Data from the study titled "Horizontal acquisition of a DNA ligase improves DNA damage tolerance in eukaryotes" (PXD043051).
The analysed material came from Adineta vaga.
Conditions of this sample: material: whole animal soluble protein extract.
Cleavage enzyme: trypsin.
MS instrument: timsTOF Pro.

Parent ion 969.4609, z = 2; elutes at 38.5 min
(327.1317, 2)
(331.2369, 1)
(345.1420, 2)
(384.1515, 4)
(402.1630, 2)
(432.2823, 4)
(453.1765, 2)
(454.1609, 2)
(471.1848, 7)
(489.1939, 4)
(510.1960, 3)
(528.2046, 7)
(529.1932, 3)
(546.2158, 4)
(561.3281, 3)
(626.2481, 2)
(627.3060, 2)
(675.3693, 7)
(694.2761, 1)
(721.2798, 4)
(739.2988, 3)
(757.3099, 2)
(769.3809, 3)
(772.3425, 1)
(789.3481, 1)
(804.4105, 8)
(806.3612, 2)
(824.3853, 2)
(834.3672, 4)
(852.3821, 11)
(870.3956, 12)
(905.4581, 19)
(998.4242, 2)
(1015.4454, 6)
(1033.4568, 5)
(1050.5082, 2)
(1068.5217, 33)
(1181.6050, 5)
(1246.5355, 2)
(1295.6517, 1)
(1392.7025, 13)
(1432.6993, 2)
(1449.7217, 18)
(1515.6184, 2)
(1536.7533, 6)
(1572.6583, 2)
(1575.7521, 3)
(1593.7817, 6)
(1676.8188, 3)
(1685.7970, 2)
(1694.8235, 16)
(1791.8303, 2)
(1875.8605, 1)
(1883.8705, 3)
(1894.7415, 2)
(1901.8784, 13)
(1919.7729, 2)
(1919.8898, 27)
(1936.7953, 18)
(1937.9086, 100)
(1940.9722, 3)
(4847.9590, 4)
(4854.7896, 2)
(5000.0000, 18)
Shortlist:
1. ENTGSGPNIYTENETIAK | 0.99
Modified residues: none
Chemical formula: C81H128N22O33
Calculated monoisotopic mass: 1936.9014 Da
Error: +3.0 ppm
Cleavages seen: 14 of 17
Measured neutral mass: 1936.907 Da
Fragment annotation:
ion	m/z
y(3) +IAK	331.2369
y(4) +T	432.2823
y(5) +E	561.3281
y(6) +N	675.3693
y(7) +E	804.4105
y(8) +T	905.4581
y(9) +Y	1068.5217
y(10) +I	1181.6050
y(11) +N	1295.6517
y(12) +P	1392.7025
y(13) +G	1449.7217
y(14) +S	1536.7533
y(15) +G	1593.7817
y(16) +T	1694.8235
b(3) +ENT	345.1420
b(4) +G	402.1630
b(5) +S	489.1939
b(6) +G	546.2158
b(8) +PN	757.3099
b(9) +I	870.3956
b(10) +Y	1033.4568
y(9)-H2O	1050.5082
y(13)-NH3	1432.6993
y(16)-H2O	1676.8188
b(3)-H2O	327.1317
b(4)-H2O	384.1515
b(5)-H2O	471.1848
b(6)-H2O	528.2046
b(6)-NH3	529.1932
b(7)-NH3	626.2481
b(8)-H2O	739.2988
b(9)-H2O	852.3821
b(10)-H2O	1015.4454
parent	1937.9086